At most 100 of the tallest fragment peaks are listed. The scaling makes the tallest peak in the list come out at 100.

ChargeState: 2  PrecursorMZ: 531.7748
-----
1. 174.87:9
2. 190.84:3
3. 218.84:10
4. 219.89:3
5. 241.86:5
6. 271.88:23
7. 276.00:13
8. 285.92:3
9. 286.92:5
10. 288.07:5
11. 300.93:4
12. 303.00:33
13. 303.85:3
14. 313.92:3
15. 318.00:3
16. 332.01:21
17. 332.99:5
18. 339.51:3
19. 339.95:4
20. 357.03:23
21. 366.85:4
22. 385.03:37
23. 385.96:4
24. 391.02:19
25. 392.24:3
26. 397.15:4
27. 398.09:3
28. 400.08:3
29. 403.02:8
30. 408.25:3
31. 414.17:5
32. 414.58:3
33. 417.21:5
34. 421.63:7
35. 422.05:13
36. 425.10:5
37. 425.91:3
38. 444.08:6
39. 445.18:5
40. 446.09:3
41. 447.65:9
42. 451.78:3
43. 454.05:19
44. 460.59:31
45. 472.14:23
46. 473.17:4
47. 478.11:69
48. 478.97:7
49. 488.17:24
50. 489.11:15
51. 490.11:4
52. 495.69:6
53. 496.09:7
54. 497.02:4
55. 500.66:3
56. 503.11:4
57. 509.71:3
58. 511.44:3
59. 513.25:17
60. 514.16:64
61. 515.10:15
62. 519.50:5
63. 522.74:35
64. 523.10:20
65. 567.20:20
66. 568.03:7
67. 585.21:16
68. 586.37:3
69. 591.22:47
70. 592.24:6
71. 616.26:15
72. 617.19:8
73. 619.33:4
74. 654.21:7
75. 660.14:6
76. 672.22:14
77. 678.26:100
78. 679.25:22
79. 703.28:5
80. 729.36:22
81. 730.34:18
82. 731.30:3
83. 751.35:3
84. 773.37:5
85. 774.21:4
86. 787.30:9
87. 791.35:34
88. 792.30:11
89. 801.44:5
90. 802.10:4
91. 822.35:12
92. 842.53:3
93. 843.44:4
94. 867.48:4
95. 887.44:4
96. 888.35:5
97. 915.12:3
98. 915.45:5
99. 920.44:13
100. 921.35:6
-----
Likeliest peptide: AAEISISDTR, 99%
Modified residues: none; Elemental formula: C43H75N13O18; Error: -0.2 ppm; Bonds covered: 8 of 9; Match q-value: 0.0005
Assigned peaks: 174.87 is y1 | 271.88 is b3 | 276.00 is y2 | 357.03 is a4 | 385.03 is b4 | 385.96 is b4 iso1 | 391.02 is y3 | 454.05 is b5-H2O | 460.59 is y8^2+ | 472.14 is b5 | 473.17 is b5 iso1 | 478.11 is y4 | 478.97 is y4 iso1 | 522.74 is precursor-H2O^2+ | 567.20 is b6-H2O | 568.03 is b6-H2O iso1 | 585.21 is b6 | 586.37 is b6 iso1 | 591.22 is y5 | 592.24 is y5 iso1 | 654.21 is b7-H2O | 672.22 is b7 | 678.26 is y6 | 679.25 is y6 iso1 | 773.37 is y7-H2O | 787.30 is b8 | 791.35 is y7 | 792.30 is y7 iso1 | 888.35 is b9 | 920.44 is y8 | 921.35 is y8 iso1

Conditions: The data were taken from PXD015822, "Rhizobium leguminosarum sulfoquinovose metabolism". Biological source: Rhizobium cf. leguminosarum. Whole-cell lysates in SDS buffer, acetone precipitation, urea/thiourea resuspension, TCEP reduction, chloroacetamide alkylation, overnight trypsin digestion, C18 StageTip cleanup; label-free DDA on LTQ Orbitrap Elite. Cleavage enzyme: trypsin. The measurements used LTQ Orbitrap Elite as the mass spectrometer and CID for fragmentation. Fragment m/z values are accurate only to about 0.5.